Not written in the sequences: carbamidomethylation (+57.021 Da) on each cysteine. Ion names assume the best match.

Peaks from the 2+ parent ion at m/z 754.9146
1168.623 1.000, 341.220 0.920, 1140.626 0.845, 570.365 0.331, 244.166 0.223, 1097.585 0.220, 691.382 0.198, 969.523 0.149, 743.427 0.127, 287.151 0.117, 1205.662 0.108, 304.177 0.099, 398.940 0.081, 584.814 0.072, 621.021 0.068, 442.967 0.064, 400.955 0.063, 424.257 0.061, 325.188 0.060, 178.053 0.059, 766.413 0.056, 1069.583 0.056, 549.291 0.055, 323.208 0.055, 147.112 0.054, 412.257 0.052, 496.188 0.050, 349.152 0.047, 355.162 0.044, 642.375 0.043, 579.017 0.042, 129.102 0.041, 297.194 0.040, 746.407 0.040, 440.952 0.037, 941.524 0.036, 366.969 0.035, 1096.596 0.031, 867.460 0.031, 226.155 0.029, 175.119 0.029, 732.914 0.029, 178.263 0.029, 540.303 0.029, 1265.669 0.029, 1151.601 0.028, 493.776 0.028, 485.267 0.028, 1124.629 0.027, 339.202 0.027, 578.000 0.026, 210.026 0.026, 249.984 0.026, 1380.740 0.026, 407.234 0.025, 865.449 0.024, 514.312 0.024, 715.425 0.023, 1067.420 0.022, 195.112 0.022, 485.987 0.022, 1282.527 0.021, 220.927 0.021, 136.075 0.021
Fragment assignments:
- 147.11: y1 +K
- 244.17: y2 +P
- 341.22: y3 +P
- 412.26: y4 +A
- 766.41: y7 +PEQ
- 867.46: y8 +T
- 1205.66: y11 +PLQ
- 304.18: b2 +FR
- 514.31: b4 +PL
- 642.38: b5 +Q
- 743.43: b6 +T
- 969.52: b8 +PE
- 485.27: b8++
- 1097.59: b9 +Q
- 549.29: b9++
- 1168.62: b10 +A
- 584.81: b10++
- 1265.67: b11 +P
- 129.10: y1-H2O
- 226.16: y2-H2O
- 323.21: y3-H2O
- 287.15: b2-NH3
- 1151.60: b10-NH3
- 715.43: a6
- 941.52: a8
- 1069.58: a9
- 1140.63: a10
- 746.41: parent-NH3++
- 195.11: internal-PP
- 339.20: internal-PLQ
- 355.16: internal-PEQ
Ranking:
  FRPLQTPEQAPPK (almost certain)
Modifications: none
Error: -0.0 ppm
Protein match: Ribosomal RNA-processing protein 8 (Rrp8, Q9DB85)
Residues: 203-215
Protein's organism: Mus musculus
Precursor neutral mass: 1507.815 Da

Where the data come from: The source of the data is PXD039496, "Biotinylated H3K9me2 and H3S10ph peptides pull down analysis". Sample species: Mus musculus. Sample conditions: strain: EGFP-SSC cell line; material: spermatogonial stem cell lysate; treatment: H3K9me2 peptide bait; time: 48 h differentiation co-culture; extract: biotin-streptavidin peptide pull-down, on-bead digest. Enzyme: trypsin. The mass spectrometer used for acquisition was Orbitrap Fusion Lumos. Fragments with a clear isotope pattern were recalculated as singly charged ions.